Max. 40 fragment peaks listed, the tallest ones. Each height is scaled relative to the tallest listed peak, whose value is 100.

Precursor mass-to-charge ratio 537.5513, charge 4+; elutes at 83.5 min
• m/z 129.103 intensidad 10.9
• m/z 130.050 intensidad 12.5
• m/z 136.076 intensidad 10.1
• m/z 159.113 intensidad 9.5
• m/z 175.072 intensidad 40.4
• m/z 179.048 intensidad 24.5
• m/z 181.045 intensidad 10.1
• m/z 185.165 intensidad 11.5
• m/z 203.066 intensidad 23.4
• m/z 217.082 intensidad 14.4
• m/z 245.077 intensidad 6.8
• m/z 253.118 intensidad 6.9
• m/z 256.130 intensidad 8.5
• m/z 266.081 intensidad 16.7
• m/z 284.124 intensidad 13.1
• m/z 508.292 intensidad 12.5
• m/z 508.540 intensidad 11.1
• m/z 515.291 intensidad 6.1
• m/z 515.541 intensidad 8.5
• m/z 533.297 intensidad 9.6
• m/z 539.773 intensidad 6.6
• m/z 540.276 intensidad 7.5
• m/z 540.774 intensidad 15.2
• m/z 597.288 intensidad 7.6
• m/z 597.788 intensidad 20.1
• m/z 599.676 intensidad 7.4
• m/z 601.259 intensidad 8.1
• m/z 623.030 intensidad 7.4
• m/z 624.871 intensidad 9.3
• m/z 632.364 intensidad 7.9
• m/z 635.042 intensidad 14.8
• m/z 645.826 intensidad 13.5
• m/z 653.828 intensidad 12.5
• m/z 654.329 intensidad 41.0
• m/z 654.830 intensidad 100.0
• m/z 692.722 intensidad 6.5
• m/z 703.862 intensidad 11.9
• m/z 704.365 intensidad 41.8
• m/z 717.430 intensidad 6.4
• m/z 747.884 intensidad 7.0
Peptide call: DEARELGKELEKLRKVYA - 0.90
Mods: none
Calculated mass: 2146.1746 Da
Precursor error: +0.7 ppm
Matched intensity: 15%
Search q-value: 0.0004
Source protein: Lamin-C-like (LOC113501742, A0A7E5WDM1)
Position in protein: 185-202
Taxon: Trichoplusia ni
Identified fragments: 635.042 (y16+++); 217.082 (a2); 136.076 (Imm-Y); 533.297 (prec-NH3++++); 624.871 (y10++); 601.259 (b5); 632.364 (b16+++); 253.118 (y2); 245.077 (b2); 717.430 (y12++)

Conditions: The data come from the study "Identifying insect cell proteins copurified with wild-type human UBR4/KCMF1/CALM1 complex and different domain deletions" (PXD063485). Organism: Trichoplusia ni. Experimental condition: strain: High Five cells; material: purified recombinant human UBR4/KCMF1/CALM1 complex with copurified insect proteins; extract: HisTrap affinity and size-exclusion purification. The peptides come from proteins digested with Asp-N. The instrument was Orbitrap Exploris 480, and the fragmentation method was HCD.